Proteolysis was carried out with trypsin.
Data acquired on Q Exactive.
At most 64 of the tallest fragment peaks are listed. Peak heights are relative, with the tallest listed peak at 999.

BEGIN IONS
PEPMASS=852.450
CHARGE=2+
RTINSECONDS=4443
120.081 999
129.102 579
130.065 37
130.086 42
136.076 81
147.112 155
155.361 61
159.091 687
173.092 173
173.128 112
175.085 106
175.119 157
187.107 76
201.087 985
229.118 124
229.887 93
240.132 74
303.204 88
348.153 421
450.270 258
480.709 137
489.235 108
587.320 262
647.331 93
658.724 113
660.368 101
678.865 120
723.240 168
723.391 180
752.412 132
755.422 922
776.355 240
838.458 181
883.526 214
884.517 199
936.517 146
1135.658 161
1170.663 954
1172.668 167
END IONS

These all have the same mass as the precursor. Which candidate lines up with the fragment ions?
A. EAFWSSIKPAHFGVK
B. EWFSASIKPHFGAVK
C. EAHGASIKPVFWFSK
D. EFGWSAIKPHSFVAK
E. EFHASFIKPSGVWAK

A, namely EAFWSSIKPAHFGVK. How many b and y ions does each candidate match? 11 for A, 3 for B, 3 for C, 1 for D and 1 for E.

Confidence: confident, 99%
What each peak is:
120.081,imm. F
201.087,b2
1170.663,y11
755.422,y7
159.091,imm. W
129.102,y1-H2O
348.153,b3
587.320,y5
450.270,y4
883.526,y8
173.092,a2
147.112,y1
752.412,y13^2
678.865,y12^2
303.204,y3
130.086,y1-NH3